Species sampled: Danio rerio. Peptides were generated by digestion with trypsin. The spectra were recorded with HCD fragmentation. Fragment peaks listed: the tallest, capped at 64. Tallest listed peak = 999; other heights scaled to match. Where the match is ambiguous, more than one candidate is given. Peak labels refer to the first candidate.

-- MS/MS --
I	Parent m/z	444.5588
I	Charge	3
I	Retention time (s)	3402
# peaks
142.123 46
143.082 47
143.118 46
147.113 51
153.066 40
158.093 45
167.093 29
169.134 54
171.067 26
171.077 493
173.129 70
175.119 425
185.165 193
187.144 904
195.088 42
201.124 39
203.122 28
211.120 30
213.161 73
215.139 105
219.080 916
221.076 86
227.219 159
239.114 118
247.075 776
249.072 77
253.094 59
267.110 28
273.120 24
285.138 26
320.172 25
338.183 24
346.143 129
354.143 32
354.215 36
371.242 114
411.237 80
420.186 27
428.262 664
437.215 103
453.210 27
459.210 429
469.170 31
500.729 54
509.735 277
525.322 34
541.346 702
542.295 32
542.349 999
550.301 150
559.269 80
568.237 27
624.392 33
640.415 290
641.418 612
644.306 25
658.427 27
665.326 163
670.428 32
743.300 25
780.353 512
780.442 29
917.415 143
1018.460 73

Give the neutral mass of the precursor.
The calculation (m/z − 1.00728) × 3 returns 1330.655 Da.

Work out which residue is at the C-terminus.
R, that is, arginine.

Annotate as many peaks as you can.
y1 +R: 175.119
y3 +FD: 437.215
y4 +I: 550.301
y5 +D: 665.326
y6 +D: 780.353
y7 +H: 917.415
y7^2+: 459.210
y8 +T: 1018.460
y8^2+: 509.735
y9^2+ +V: 559.269
b2 +TL: 215.139
y1-NH3: 158.093
y2-NH3: 273.120
y3-NH3: 420.186
y8-H2O^2+: 500.729
a2: 187.144
int(VTH-H2O): 320.172
int(VTH): 338.183
int(THD): 354.143
int(VTHD): 453.210
int(THDD): 469.170

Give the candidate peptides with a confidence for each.
1. TLVTHDDIFDR 0.99